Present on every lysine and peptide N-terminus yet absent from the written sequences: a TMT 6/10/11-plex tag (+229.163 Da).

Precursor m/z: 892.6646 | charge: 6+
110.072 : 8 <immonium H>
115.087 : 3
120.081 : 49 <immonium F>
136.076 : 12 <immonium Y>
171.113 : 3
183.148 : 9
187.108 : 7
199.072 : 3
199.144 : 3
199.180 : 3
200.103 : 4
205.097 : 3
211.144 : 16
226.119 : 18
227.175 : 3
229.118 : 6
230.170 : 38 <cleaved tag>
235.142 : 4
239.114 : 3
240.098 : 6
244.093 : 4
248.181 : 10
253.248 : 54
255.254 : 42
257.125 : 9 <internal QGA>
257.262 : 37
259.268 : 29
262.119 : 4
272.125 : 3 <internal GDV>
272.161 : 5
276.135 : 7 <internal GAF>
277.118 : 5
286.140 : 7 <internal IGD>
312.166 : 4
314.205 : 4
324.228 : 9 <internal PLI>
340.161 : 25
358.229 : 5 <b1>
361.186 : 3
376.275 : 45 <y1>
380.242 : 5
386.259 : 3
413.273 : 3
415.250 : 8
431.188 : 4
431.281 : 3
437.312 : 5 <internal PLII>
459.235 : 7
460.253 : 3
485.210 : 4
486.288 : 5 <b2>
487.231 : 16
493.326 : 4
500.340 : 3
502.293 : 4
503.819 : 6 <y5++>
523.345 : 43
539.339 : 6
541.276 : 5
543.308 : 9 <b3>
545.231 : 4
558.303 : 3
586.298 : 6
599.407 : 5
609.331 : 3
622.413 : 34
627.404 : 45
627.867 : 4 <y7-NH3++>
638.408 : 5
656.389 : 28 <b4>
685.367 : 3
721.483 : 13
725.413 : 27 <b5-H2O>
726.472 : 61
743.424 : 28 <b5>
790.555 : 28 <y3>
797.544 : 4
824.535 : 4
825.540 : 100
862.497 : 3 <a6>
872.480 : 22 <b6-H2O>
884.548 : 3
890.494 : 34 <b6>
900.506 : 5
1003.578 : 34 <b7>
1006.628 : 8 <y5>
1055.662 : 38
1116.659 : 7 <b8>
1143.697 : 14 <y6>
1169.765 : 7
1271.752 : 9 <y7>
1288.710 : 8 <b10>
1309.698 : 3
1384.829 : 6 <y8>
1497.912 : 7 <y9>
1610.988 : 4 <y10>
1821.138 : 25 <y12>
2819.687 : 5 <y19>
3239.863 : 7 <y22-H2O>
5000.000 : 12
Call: QQGISFLIGDVESSQGAFQYFGLKEDQVPLIIIQHTDGKK, strong, 90%
PTMs: only the fixed ones
Formula: C233[13C]16H393N55[15N]4O70
Calculated monoisotopic mass: 5349.9424 Da
Intensity explained: 40%
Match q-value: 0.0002
Organism: Pisum sativum
Measured neutral mass: 5349.944 Da
Stretches of unproven order: G9-D10, V11-F21, G22-V28, P29-L30, T36-D37, G38-K39

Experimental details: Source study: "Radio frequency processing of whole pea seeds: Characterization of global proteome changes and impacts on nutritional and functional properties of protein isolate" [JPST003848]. Sample source (organism): Lathyrus oleraceus subsp. oleraceus. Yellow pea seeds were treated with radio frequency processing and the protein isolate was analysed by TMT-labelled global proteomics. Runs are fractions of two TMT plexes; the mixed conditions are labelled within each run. Sample conditions: material: seed protein isolate. The sample was digested using trypsin. MS/MS acquired on Q Exactive.